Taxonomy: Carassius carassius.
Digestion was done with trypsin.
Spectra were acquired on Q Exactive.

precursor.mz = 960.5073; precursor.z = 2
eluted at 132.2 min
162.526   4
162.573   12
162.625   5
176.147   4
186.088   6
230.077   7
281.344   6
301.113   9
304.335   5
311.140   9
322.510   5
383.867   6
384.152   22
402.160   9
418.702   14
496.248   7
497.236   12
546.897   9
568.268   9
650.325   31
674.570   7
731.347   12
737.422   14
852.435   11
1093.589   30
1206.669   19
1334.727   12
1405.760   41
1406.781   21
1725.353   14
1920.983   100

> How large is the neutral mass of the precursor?
It comes to 1919.000 Da, via (m/z − 1.00728) × 2.

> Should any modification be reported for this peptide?
Nope.

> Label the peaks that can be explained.
737.422 [y6] | 852.435 [y7] | 1093.589 [y9] | 1206.669 [y10] | 1334.727 [y11] | 1405.760 [y12] | 230.077 [b2] | 301.113 [b3] | 402.160 [b4] | 384.152 [b4-H2O] | 497.236 [b5-H2O] | 568.268 [b6-H2O] | 186.088 [internal-NA]

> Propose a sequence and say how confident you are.
DNATLAQLLQDKLDAYK
Certainty: 0.99

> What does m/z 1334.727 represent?
Ion: y11. m/z: 1334.727. Corresponds to the last 11 residues (QLLQDKLDAYK), charge 1+.

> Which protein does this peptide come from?
Syntaxin-binding protein 1 (stxbp1a, A0A6P6IWW0, Carassius auratus), residues 197 to 213; the same sequence is also encoded elsewhere (other genes: 2).

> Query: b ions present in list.
b2, b3 and b4.